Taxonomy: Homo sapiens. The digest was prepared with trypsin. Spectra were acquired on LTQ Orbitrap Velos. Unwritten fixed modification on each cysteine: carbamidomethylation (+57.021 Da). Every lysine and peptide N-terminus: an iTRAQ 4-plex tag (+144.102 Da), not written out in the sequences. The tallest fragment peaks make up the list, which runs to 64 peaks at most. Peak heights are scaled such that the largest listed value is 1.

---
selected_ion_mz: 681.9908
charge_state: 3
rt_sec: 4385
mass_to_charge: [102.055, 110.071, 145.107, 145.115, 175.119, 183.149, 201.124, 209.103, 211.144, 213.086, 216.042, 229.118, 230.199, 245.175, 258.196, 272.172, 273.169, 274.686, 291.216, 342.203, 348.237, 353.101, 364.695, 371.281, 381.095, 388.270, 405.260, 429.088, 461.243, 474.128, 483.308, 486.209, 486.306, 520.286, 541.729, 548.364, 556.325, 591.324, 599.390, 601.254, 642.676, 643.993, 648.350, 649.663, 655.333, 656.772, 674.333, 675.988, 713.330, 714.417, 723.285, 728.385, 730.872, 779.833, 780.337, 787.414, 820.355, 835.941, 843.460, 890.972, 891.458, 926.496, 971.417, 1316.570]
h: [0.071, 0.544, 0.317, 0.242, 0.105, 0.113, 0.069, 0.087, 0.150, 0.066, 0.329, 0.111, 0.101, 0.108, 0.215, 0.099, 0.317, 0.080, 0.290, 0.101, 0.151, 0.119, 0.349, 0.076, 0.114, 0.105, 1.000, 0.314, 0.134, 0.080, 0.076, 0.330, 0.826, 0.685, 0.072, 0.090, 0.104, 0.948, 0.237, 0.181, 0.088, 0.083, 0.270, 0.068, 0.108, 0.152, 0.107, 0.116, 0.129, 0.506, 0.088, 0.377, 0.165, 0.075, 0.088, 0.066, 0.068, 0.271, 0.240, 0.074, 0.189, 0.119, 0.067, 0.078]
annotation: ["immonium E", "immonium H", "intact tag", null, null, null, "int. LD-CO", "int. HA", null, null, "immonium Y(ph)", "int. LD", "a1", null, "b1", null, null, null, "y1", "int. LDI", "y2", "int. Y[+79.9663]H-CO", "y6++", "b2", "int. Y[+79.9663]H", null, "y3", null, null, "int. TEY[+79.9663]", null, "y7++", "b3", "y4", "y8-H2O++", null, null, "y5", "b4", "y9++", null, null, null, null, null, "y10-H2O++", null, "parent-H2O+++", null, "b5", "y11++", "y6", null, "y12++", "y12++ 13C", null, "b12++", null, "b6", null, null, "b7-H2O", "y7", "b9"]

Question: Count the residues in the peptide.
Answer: Peptide length = 15 residues.

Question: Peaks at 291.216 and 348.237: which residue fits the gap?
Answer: The observed gap, 57.021, agrees with the residue mass of glycine (G), 57.021.

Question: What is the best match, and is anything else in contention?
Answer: LLDIDETEY[+79.9663]HADGGK [very likely, 90%] / LLDIDET[+79.9663]EYHADGGK [long shot, 10%]
These differ only in where the modification sits.

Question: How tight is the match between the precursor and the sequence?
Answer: +3.1 ppm, based on a calculated m/z of 681.9887.

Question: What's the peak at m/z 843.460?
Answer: The peak at m/z 843.460 comes from b6, that is, the first 6 residues (LLDIDE), charge 1+.

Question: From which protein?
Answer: Receptor tyrosine-protein kinase erbB-2 (ERBB2, P04626), residues 869 to 883.